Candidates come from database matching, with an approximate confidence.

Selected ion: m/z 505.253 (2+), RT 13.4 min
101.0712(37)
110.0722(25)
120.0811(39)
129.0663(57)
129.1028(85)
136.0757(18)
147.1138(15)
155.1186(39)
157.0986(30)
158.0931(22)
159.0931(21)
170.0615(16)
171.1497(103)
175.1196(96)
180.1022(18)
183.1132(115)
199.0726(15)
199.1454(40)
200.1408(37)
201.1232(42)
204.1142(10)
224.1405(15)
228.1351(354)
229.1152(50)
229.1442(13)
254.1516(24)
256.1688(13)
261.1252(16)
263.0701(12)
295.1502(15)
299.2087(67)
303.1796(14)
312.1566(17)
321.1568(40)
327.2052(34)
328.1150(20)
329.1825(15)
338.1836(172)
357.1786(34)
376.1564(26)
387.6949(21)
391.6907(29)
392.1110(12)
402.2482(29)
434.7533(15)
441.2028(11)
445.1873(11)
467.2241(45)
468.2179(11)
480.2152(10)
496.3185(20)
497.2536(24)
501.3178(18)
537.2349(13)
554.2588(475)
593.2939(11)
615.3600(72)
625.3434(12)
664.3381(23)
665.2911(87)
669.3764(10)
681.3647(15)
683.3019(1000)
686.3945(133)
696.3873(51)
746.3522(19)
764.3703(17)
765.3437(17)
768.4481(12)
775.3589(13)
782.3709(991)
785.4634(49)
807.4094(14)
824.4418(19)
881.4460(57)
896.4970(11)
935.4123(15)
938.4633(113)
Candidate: AGVVESEYR (secure, 99%)
Elemental formula: C43H68N12O16; Calculated mass: 1008.4876 Da; Intensity explained: 76%; Bond coverage: 8 of 8; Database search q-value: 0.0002; From protein: CRISPR-associated protein TM1802 (Cas_TM1802) (SAMN02745219_03415, A0A1M6MEN3); Protein positions: 655-663; Precursor neutral mass: 1008.491 Da; Residues the ladder does not order: none
Fragment matches: a2 at 101.0712, b2 at 129.0663, internal-GV-CO at 129.1028, immonium Y at 136.0757, internal-GV at 157.0986, y1-NH3 at 158.0931, internal-VV-CO at 171.1497, y1 at 175.1196, internal-VV at 199.1454, a3 at 200.1408, b3 at 228.1351, internal-GVV at 256.1688, a4 at 299.2087, y2-NH3 at 321.1568, b4 at 327.2052, y2 at 338.1836, y6²⁺ at 391.6907, y3 at 467.2241, y4-NH3 at 537.2349, y4 at 554.2588, y5-H2O at 665.2911, y5 at 683.3019, y6-NH3 at 765.3437, y6 at 782.3709, y7 at 881.4460, y8 at 938.4633

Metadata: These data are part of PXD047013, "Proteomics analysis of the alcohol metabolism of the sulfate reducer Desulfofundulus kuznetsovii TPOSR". The biological material was derived from Desulfofundulus sp. TPOSR. Recorded for this sample: strain: TPOSR (DSM 110707); genome: GCF_011393055.1; material: cells; treatment: lactate (20 mM) as electron donor; time: mid-exponential phase. The enzyme used for digestion was trypsin. Run on Orbitrap Exploris 480, fragmented with HCD.